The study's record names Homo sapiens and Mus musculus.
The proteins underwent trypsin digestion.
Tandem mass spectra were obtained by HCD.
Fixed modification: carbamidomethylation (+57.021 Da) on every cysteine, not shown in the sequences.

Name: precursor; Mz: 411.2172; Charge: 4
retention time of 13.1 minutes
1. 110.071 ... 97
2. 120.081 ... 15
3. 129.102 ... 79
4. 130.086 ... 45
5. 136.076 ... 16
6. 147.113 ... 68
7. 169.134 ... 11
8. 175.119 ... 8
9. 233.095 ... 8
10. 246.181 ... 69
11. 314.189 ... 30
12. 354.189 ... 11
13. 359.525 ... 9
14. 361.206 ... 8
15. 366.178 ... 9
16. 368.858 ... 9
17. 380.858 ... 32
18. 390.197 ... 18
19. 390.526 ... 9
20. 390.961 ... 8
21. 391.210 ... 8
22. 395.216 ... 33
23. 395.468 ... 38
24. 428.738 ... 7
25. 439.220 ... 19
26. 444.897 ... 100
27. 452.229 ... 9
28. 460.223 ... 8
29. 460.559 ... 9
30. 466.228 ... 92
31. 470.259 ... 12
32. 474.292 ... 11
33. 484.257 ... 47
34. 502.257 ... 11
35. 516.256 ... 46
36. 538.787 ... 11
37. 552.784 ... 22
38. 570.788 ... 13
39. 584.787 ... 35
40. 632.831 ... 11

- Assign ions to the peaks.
  147.113 [y_1 +K], 246.181 [y_2 +V], 361.206 [y_3 +D], 474.292 [y_4 +L], 452.229 [b_7²⁺], 516.256 [b_8²⁺ +Q], 584.787 [b_9²⁺ +H], 390.197 [b_9³⁺], 466.228 [b_11³⁺ +LD], 129.102 [y_1-H2O], 130.086 [y_1-NH3], 120.081 [b_2-NH3²⁺], 395.216 [precursor-CH4SO⁴⁺], 366.178 [internal HLD], 110.071 [imm H], 395.468 [precursor-CH4SO⁴⁺ isotope]

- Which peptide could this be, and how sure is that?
  RVRENM(ox)TQHLDVK
Conf.: confident